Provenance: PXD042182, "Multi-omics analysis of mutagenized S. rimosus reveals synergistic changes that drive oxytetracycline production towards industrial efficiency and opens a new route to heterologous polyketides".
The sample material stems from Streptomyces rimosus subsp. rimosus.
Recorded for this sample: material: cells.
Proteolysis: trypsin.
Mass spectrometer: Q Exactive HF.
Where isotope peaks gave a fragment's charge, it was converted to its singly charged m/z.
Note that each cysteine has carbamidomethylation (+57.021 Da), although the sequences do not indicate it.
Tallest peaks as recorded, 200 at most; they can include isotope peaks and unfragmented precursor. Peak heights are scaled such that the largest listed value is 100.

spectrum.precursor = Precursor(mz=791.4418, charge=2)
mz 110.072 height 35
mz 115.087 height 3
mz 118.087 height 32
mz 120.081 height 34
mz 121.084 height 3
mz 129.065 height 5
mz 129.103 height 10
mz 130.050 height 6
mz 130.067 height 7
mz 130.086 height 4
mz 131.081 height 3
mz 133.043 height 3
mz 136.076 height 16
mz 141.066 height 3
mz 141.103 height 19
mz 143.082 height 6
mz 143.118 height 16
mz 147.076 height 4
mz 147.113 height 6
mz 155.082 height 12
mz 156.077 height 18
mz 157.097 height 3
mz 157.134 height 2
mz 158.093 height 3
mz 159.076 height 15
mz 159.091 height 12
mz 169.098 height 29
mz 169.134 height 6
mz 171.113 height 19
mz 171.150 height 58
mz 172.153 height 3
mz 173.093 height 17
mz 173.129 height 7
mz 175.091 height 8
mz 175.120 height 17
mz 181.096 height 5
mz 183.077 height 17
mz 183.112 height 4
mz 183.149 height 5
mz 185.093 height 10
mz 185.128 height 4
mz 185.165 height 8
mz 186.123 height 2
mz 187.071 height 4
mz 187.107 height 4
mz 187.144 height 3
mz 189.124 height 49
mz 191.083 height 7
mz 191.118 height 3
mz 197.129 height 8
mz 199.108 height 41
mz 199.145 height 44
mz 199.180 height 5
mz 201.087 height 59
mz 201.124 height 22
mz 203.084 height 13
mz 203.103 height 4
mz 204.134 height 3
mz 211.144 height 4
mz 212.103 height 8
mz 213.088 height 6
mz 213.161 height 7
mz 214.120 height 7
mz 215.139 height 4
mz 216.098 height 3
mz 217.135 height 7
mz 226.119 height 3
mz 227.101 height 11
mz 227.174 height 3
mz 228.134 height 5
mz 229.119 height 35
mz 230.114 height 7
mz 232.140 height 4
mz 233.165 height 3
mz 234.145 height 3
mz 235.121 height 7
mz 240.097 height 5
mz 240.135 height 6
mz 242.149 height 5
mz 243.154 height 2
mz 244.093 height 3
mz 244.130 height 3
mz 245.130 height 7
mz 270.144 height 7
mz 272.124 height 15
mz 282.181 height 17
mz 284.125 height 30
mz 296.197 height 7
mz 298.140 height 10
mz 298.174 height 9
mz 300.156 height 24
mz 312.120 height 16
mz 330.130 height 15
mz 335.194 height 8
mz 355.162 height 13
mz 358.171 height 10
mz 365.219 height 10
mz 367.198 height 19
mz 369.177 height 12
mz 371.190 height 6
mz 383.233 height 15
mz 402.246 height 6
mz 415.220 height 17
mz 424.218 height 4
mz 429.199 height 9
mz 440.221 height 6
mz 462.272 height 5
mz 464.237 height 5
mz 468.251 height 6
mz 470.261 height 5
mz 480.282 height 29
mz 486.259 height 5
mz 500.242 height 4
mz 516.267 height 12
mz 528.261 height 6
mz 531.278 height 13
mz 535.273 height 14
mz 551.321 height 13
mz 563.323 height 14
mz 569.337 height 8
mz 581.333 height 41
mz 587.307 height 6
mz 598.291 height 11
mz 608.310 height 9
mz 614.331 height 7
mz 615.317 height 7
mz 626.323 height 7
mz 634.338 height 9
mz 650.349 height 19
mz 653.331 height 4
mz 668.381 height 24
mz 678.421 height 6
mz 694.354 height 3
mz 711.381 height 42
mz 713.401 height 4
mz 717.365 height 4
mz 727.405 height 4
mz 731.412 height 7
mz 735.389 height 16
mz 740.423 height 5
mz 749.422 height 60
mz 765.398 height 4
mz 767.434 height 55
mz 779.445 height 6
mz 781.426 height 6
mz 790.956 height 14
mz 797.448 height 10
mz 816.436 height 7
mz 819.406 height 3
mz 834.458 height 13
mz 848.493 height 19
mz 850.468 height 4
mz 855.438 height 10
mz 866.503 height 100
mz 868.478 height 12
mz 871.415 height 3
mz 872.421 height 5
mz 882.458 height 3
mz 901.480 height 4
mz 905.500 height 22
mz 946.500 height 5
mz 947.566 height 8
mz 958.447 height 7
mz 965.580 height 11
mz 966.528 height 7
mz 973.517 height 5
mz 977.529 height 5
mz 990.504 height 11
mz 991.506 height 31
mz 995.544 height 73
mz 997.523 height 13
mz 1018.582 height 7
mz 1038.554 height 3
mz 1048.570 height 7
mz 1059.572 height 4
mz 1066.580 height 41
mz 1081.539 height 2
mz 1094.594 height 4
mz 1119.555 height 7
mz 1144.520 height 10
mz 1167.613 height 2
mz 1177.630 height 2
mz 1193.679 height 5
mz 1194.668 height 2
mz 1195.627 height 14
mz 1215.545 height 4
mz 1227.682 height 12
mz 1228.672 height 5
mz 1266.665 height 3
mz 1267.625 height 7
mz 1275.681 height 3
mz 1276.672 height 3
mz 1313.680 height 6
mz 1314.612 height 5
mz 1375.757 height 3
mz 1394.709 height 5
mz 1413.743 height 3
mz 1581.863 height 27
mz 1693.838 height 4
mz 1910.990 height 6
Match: VVPTPALTSVVEAEAV
Probability correct: 0.90
Calculated monoisotopic mass: 1580.8661 Da
Matched intensity: 17%
Cleavages seen: 7 of 15
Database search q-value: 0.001
Measured neutral mass: 1580.869 Da
Matched peaks: 118.087 y1, 171.113 y2-H2O, 171.150 a2, 172.153 a2 iso1, 189.124 y2, 199.145 b2, 296.197 b3, 300.156 y3-H2O, 371.190 y4-H2O, 500.242 y5-H2O, 678.421 b7, 848.493 b9-H2O, 866.503 b9, 947.566 b10-H2O, 1193.679 b12, 1375.757 b14-H2O